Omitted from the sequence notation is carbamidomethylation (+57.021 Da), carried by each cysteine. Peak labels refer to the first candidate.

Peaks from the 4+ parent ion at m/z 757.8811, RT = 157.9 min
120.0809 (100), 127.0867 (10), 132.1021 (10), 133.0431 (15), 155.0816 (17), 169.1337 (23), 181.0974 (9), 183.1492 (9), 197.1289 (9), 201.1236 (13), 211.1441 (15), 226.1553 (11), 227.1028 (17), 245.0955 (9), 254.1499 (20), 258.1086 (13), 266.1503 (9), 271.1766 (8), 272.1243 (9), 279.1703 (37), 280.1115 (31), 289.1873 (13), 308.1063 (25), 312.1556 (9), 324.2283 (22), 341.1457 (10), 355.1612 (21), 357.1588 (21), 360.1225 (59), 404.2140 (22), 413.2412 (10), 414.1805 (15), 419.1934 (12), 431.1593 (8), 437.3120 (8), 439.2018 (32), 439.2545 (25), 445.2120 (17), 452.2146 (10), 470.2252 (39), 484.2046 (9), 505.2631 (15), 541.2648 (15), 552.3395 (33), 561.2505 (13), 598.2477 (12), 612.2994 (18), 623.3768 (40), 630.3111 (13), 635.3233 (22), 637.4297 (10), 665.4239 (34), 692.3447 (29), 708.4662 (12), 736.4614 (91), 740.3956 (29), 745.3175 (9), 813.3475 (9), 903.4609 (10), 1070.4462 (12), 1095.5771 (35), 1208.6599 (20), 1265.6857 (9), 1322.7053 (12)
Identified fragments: 132.10 is y(1); 279.17 is y(2); 439.20 is y(3); 635.32 is y(5); 692.34 is y(6); 211.14 is b(2); 324.23 is b(3); 437.31 is b(4); 552.34 is b(5); 665.42 is b(6); 736.46 is b(7); 1095.58 is b(10); 1208.66 is b(11); 1265.69 is b(12); 1322.71 is b(13); 183.15 is a(2); 637.43 is a(6); 708.47 is a(7); 127.09 is int GP-CO; 155.08 is int GP; 169.13 is int PV-CO; 197.13 is int PV; 227.10 is int PE; 245.10 is int PM[Oxidation]; 254.15 is int GPV; 258.11 is int EQ; 272.12 is int GVD; 280.11 is int CF-CO; 308.11 is int CF; 341.15 is int GGPE; 355.16 is int PEQ; 357.16 is int PVC; 360.12 is int PM[Oxidation]D; 413.24 is int IDIA; 414.18 is int GPVC; 419.19 is int FGVD; 431.16 is int APM[Oxidation]D; 439.25 is int PIID; 484.20 is int PEQE; 623.38 is int PIIDIA; 120.08 is immonium F; 133.04 is immonium C(cam)
Peptide call: LPIIDIAPM[Oxidation]DIGGPEQEFGVDIGPVCFL
Probability: 99%
Modifications: oxidation on M9
Theoretical neutral mass: 3027.4973 Da
Bond coverage: 15 of 27
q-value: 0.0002
From protein: Collagen alpha-1(II) chain (COL2A1, P02458)
Location: 1460-1487
Neutral mass: 3027.495 Da
Order not fixed by the main ion series: L1-P2, P8-D10, P14-I22, P24-V25

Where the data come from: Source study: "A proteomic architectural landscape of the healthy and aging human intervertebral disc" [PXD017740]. The sample derives from Homo sapiens. Sample details: material: intervertebral disc; extract: 4M guanidine hydrochloride extract, tryptic peptides; fraction: high pH reversed-phase fraction 2. Digestion enzyme: trypsin. The instrument was Orbitrap Fusion Lumos, and the fragmentation method was HCD.